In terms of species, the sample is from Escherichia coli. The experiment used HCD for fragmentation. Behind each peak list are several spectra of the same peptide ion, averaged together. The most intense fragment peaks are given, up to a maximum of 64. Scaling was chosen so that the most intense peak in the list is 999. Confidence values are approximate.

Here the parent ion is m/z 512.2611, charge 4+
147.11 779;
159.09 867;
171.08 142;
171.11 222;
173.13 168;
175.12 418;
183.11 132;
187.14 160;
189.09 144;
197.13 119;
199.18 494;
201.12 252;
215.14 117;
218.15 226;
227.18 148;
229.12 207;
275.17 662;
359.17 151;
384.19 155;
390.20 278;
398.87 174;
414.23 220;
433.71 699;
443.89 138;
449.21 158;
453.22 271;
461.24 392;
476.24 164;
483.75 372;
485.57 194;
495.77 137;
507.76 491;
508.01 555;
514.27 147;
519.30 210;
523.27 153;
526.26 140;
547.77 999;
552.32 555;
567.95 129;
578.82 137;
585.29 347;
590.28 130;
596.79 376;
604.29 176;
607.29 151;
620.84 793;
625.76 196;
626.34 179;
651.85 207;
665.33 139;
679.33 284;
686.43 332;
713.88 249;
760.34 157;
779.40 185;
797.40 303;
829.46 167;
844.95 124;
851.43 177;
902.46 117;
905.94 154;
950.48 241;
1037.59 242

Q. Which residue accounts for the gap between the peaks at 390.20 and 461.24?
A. With a residue mass of 71.04, alanine (A) matches the gap of 71.04.

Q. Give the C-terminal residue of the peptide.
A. K = lysine.

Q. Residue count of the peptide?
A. It has 18 residues.

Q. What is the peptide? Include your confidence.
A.
  ESKGSMWHIRYPLADGAK | 99%

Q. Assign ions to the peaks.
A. y1 at 147.11, y2 at 218.15, y3 at 275.17, y4 at 390.20, y5 at 461.24, y9^2 at 495.77, y10^2 at 552.32, y11^2 at 620.84, y11^3 at 414.23, y12^2 at 713.88, y13^2 at 779.40, y15^2 at 851.43, y15^3 at 567.95, y2-17 at 201.12, b4-18 at 384.19, b11-18^2 at 679.33, b16-18^2 at 905.94, a2 at 189.09, precursor-18^4 at 507.76, precursor-17^4 at 508.01, imm W at 159.09

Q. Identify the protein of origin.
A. Valine--tRNA ligase (valS, P07118), residues 192 to 209.